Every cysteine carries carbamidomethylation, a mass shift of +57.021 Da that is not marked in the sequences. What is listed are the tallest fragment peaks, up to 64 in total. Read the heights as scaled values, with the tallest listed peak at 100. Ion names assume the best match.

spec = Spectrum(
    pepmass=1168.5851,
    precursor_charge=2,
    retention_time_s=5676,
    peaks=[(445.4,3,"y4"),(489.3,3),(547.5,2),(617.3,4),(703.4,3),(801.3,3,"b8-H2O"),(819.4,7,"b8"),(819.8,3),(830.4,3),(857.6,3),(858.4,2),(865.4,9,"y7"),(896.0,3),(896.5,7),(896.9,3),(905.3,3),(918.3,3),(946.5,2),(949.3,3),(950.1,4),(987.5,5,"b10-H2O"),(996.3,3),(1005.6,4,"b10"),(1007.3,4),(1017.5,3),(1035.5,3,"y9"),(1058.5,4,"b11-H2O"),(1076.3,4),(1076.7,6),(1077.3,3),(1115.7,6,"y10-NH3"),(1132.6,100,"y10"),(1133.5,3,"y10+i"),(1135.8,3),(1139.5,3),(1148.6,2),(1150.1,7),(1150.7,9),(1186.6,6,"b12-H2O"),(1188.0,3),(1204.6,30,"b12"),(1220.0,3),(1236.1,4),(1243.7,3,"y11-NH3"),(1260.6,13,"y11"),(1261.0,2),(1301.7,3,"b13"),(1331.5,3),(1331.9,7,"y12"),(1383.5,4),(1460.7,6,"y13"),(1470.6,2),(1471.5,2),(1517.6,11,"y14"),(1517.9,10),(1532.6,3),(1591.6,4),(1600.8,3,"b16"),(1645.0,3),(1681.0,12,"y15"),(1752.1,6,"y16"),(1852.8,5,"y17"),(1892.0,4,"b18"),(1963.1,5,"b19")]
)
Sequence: LADAITAYGEAQPGLEQYAINK [99%]
Formula: C104H162N26O35
Mass error: -6.0 ppm
Backbone bonds with an ion: 13 of 21
Source protein: CCT-theta (AB1Y20_011007, A0AB34IKJ1)
Organism: Prymnesium parvum
Neutral mass: 2335.156 Da

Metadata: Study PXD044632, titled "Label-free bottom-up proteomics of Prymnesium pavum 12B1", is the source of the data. Taxonomy: Prymnesium parvum. Experimental condition: strain: 12B1; material: lyophilized cell pellet; extract: tryptic peptides (urea/SDS lysate). The sample was digested using trypsin. Mass spectrometer Orbitrap Fusion, fragmentation CID. The fragment scans are low resolution (about ±0.5 m/z).